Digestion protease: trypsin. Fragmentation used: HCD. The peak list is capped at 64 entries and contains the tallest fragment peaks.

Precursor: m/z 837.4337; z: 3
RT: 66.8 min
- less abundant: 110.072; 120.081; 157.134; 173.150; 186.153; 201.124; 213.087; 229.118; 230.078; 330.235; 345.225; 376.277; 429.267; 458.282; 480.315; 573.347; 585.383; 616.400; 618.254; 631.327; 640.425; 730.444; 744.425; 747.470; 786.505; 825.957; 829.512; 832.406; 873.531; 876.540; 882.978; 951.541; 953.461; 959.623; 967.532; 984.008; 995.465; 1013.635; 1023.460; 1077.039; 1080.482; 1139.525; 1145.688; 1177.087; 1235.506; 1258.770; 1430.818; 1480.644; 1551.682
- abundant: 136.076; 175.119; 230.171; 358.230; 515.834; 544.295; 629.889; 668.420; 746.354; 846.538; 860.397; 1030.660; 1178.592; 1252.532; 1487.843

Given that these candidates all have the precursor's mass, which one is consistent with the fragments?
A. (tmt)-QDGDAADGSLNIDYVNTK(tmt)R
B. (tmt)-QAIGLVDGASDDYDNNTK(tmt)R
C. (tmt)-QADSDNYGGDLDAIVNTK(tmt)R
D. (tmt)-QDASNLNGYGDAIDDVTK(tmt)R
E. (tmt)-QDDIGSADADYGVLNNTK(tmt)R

(C)
Matching the b and y ions to the spectrum gives 5 for A, 5 for B, 29 for C, 6 for D and 4 for E.

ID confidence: 99%
Matched peaks: 136.076 = immonium Y, 175.119 = y1, 201.124 = int DL-CO, 229.118 = int DL, 230.078 = int DN, 230.171 = cleaved tag, 330.235 = a1, 358.230 = b1, 429.267 = b2, 480.315 = y6++, 515.834 = y7++, 544.295 = b3, 573.347 = y8++, 616.400 = y3-NH3, 629.889 = y9++, 631.327 = b4, 730.444 = y4-NH3, 744.425 = y12++, 746.354 = b5, 747.470 = y4, 825.957 = y13++, 829.512 = y5-NH3, 832.406 = a6, 846.538 = y5, 860.397 = b6, 882.978 = y14++, 959.623 = y6, 984.008 = y16++, 995.465 = a7, 1013.635 = y7-NH3, 1023.460 = b7, 1030.660 = y7, 1077.039 = y18++, 1080.482 = b8, 1145.688 = y8, 1235.506 = b10-NH3, 1252.532 = b10, 1258.770 = y9, 1430.818 = y11, 1480.644 = b12, 1487.843 = y12, 1551.682 = b13